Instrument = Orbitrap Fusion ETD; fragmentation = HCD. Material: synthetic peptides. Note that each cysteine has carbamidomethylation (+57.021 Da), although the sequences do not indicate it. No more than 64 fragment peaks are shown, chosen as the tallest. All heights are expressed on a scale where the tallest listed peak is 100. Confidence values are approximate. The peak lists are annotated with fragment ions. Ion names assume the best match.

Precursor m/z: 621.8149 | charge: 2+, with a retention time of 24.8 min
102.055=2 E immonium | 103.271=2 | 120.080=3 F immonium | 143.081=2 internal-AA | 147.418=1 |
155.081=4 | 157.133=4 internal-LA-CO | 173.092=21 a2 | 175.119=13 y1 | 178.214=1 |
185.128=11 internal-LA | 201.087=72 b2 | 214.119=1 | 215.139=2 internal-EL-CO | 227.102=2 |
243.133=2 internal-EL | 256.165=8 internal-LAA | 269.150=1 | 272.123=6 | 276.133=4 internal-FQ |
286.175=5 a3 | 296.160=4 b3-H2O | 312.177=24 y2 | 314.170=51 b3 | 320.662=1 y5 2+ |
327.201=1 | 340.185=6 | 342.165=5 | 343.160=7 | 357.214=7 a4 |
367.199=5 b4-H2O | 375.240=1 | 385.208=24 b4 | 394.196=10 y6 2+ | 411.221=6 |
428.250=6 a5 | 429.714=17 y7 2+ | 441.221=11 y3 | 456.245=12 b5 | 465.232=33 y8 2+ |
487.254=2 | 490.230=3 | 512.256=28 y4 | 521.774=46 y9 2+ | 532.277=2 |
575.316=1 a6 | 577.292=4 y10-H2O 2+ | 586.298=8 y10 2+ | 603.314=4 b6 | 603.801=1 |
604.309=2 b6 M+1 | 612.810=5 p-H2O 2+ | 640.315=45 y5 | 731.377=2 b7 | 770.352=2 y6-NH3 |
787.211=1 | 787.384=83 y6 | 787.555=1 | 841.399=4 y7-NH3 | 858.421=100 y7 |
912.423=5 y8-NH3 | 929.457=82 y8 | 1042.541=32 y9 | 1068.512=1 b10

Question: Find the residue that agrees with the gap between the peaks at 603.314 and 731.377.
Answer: The spacing of 128.063 matches glutamine (Q), whose residue mass is 128.059.

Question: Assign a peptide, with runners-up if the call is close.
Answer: AELAAFQAEHR, very strong